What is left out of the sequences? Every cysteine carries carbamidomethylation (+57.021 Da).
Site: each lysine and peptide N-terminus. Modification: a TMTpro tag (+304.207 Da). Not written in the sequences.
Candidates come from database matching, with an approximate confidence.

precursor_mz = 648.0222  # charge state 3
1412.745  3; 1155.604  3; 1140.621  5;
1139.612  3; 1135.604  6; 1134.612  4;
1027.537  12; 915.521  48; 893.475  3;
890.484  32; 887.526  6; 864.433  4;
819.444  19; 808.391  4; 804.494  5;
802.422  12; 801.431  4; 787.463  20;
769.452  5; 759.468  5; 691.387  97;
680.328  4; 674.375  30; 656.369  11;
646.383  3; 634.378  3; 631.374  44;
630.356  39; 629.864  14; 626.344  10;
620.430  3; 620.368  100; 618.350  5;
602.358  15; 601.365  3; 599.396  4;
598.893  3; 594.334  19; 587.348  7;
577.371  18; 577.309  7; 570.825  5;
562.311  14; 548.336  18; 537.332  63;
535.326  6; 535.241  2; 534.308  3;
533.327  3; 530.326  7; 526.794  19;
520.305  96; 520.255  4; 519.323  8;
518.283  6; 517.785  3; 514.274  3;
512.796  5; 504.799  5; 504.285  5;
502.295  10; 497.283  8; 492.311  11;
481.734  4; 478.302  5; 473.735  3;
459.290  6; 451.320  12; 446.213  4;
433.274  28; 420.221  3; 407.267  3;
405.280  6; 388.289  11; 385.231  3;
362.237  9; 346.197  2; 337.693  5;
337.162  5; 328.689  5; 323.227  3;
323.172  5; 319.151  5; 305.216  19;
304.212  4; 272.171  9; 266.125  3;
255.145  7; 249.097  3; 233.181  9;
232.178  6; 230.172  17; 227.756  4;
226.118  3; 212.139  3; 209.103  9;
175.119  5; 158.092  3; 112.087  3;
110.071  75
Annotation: 175.119 [y1 +R], 272.171 [y2 +P], 497.283 [y4 +PQ], 594.334 [y5 +P], 691.387 [y6 +P], 346.197 [y6++], 819.444 [y7 +Q], 890.484 [y8 +A], 1027.537 [y9 +H], 514.274 [y9++], 1155.604 [y10 +Q], 1412.745 [y13 +GSL], 459.290 [b2 +PG], 530.326 [b3 +A], 587.348 [b4 +G], 674.375 [b5 +S], 787.463 [b6 +L], 915.521 [b7 +Q], 526.794 [b8++ +H], 562.311 [b9++ +A], 626.344 [b10++ +Q], 158.092 [y1-NH3], 255.145 [y2-NH3], 577.309 [y5-NH3], 802.422 [y7-NH3], 656.369 [b5-H2O], 769.452 [b6-H2O], 517.785 [b8-H2O++], 518.283 [b8-NH3++], 646.383 [a5], 759.468 [a6], 887.526 [a7], 209.103 [internal-HA], 226.118 [internal-QP], 266.125 [internal-QH], 323.172 [internal-QPP], 337.162 [internal-QHA], 420.221 [internal-QPPP], 110.071 [imm. H], 112.087 [imm. R-NH3], 305.216 [tag ion]
Matches:
1. PGAGSLQHAQPPPQPR, 99%
Monoisotopic mass: 1941.0505 Da
Precursor error: -3.0 ppm
Share of listed intensity explained: 45%
Cleavages seen: 13 of 15
Observed mass: 1941.045 Da
Order not fixed by the main ion series: P1-G2, P13-Q14

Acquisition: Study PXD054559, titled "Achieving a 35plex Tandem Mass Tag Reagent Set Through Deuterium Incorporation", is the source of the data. Sample origin: Homo sapiens. Sample details: material: cells. Peptides were generated by digestion with trypsin. Fragmentation: HCD.